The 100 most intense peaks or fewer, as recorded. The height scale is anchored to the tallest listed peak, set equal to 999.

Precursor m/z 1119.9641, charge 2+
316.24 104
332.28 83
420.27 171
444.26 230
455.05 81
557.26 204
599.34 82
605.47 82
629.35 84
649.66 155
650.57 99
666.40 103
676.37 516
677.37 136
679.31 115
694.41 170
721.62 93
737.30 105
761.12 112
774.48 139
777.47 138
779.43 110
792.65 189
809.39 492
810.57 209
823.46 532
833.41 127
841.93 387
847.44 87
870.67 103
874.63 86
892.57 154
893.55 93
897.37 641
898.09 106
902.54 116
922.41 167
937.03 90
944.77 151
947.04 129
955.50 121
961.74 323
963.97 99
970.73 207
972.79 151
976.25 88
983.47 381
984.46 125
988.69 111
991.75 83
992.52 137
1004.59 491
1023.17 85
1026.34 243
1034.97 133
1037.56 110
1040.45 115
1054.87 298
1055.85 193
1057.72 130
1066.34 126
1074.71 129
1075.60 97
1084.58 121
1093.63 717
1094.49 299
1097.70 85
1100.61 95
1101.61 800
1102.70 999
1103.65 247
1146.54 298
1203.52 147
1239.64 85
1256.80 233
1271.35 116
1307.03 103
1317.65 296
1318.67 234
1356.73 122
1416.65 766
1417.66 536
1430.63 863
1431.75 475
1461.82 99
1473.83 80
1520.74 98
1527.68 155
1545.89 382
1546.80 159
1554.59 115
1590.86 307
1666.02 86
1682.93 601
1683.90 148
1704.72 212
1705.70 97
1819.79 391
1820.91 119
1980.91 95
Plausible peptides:
1) (cam)-IEEQHEC(cam)YGNIC(cam)NDC(cam)IK (0.85)
Modifications: carbamidomethylation on the N-terminus, carbamidomethylation on C7, carbamidomethylation on C12 and carbamidomethylation on C15 | Backbone bonds with an ion: 13 of 16 | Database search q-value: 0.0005 | From protein: Uncharacterized protein YhfH (yhfH, O07606) | Position in protein: 26-42 | Organism: Bacillus subtilis | Neutral mass: 2237.914 Da
Assignments:
m/z 420.27: y3
m/z 809.39: y6
m/z 922.41: y7
m/z 1093.63: y9
m/z 1416.65: y11
m/z 1545.89: y12
m/z 1682.93: y13
m/z 841.93: y13^2+
m/z 970.73: y15^2+
m/z 1034.97: y16^2+
m/z 557.26: b4
m/z 694.41: b5
m/z 823.46: b6
m/z 983.47: b7
m/z 1146.54: b8
m/z 1203.52: b9
m/z 1317.65: b10
m/z 1430.63: b11
m/z 1590.86: b12
m/z 1704.72: b13
m/z 1819.79: b14
m/z 1239.64: y10-NH3
m/z 1527.68: y12-H2O
m/z 676.37: b5-H2O
m/z 666.40: a5
m/z 955.50: a7
m/z 810.57: y6 iso1
m/z 984.46: b7 iso1
m/z 1094.49: y9 iso1
m/z 1318.67: b10 iso1
m/z 1417.66: y11 iso1
m/z 1431.75: b11 iso1
m/z 1546.80: y12 iso1
m/z 1683.90: y13 iso1
m/z 1705.70: b13 iso1
m/z 1820.91: b14 iso1

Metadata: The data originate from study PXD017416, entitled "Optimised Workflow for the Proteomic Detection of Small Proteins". The sample under study is from Bacillus subtilis subsp. subtilis str. 168. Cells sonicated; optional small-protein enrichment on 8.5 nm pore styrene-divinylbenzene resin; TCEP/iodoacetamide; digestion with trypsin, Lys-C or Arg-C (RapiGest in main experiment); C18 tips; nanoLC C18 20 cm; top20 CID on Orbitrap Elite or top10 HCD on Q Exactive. Protein cleavage by trypsin. The fragmentation method was CID. Low-resolution MS/MS; allow 0.5 m/z on fragment masses.